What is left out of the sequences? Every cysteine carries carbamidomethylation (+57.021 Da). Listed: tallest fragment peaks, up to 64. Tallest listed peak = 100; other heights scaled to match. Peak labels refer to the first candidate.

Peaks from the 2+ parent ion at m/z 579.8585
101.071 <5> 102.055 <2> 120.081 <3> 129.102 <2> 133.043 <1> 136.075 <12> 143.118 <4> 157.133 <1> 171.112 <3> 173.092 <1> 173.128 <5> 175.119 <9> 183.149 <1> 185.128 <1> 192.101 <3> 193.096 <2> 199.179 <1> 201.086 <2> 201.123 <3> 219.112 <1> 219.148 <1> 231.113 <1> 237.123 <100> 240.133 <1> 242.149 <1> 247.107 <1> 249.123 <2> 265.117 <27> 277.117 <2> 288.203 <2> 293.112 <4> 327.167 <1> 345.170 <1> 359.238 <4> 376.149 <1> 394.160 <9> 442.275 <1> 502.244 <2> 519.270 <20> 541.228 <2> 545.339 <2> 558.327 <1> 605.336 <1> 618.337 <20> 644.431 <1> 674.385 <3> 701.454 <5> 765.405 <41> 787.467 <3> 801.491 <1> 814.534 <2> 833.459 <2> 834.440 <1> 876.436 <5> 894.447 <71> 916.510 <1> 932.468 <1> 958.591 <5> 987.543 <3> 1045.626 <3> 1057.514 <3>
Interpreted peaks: 644.431: y6, 701.454: y7 +G, 814.534: y8 +L, 958.591: y10 +GS, 1045.626: y11 +S, 201.123: b2 +LS, 129.102: y1-H2O, 240.133: b3-H2O, 327.167: b4-H2O, 173.128: a2
Likeliest peptide: LSGSLGTIVIAK [tentative, 60%] or LSGSLGTLVIAK [doubtful, 30%]
The I/L forms fit the peaks equally well.
Observed mass: 1157.702 Da
Another precursor seems to contribute: TYEFVCALR/2 at m/z 579.78, with 175.119: y1, 265.117: b2, 288.203: y2, 359.238: y3, 394.160: b3, 519.270: y4, 541.228: b4, 618.337: y5, 765.405: y6, 894.447: y7, 1057.514: y8

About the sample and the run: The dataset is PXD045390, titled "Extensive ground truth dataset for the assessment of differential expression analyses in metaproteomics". The digest was prepared with trypsin. Run on Orbitrap Exploris 480, fragmented with HCD.